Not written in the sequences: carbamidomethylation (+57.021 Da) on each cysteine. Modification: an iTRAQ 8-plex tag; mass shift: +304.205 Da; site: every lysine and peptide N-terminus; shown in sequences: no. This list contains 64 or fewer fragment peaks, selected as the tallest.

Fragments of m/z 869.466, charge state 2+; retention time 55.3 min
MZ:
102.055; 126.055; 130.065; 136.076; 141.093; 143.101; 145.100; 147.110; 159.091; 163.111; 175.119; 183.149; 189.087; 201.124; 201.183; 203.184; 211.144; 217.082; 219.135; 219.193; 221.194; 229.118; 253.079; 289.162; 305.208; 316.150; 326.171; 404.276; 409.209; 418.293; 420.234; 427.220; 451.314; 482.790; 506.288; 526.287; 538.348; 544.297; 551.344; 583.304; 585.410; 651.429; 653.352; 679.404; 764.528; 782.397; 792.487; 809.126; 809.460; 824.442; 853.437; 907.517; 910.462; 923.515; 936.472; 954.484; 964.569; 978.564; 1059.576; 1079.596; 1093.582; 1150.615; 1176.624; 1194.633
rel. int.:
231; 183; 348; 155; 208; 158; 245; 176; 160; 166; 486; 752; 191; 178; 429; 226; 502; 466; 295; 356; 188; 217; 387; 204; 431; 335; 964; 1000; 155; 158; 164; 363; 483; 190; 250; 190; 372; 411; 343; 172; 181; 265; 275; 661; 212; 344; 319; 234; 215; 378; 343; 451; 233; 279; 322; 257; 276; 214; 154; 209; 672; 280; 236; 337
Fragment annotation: 219.135 -> y2+, 544.297 -> y5+, 404.276 -> b1+, 551.344 -> b2+, 679.404 -> b3+, 792.487 -> b4+, 907.517 -> b5+, 978.564 -> b6+, 1093.582 -> b7+, 1194.633 -> b8+, 201.124 -> y2-H2O+, 316.150 -> y3-H2O+, 526.287 -> y5-H2O+, 1176.624 -> b8-H2O+, 326.171 -> internal PLD, 427.220 -> internal DTPL
Rank 1: VFQIDADTPLDTV
Probability correct: 99%
Could also be: -
PTMs: only the fixed ones; Formula: C71[13C]7H124N17[15N]O26; Calculated mass: 1736.9139 Da; Share of listed intensity explained: 34%; Backbone bonds with an ion: 9 of 12; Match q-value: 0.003; Taxon: Penaeus vannamei; Precursor neutral mass: 1736.917 Da; Order not shown by the fragments: P9-D11, T12-V13

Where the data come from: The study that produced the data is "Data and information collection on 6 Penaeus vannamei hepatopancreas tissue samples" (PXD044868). Source species: Penaeus vannamei. Sample conditions: material: hepatopancreas; treatment: white spot syndrome virus infection; time: 12 h post infection. enzyme=trypsin. Source instrument: Q Exactive HF.